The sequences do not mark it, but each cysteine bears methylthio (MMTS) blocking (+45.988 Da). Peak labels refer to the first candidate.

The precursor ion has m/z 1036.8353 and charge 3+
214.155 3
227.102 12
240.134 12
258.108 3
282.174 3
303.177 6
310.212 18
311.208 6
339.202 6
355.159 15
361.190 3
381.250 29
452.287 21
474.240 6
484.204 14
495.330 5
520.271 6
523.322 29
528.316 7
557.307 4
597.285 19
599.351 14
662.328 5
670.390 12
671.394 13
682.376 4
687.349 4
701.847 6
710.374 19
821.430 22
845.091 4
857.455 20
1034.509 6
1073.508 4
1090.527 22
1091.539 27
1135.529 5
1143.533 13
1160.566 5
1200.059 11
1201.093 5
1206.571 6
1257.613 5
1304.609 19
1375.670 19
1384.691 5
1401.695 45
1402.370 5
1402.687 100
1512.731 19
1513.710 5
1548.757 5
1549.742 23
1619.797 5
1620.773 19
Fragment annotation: y3 +AGR 303.18, y5 +GN 474.24, y7 +NV 687.35, y9 +GI 857.46, y12 +STD 1160.57, y14 +GS 1304.61, y15 +A 1375.67, y16 +H 1512.73, y23^2 1143.53, y24^2 +I 1200.06, b2 +PE 227.10, b3 +Q 355.16, b4 +E 484.20, b5 +L 597.29, b6 +L 710.37, a6 682.38
Possible identities: {"PEQELLIGQEMNTLHAGSSTDGINVGNAGR": 0.90}
Modified residues: none
Molecular formula: C128H210N40O48S
Calculated mass: 3107.4942 Da
Bonds covered: 14 of 29
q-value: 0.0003

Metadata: Sample source (organism): Saccharomyces cerevisiae. The sample: material: whole cell lysate, affinity pulldown eluate; medium: YPD; time: mid-exponential phase. Proteins were subjected to digestion with trypsin. Instrument for these spectra: Q Exactive.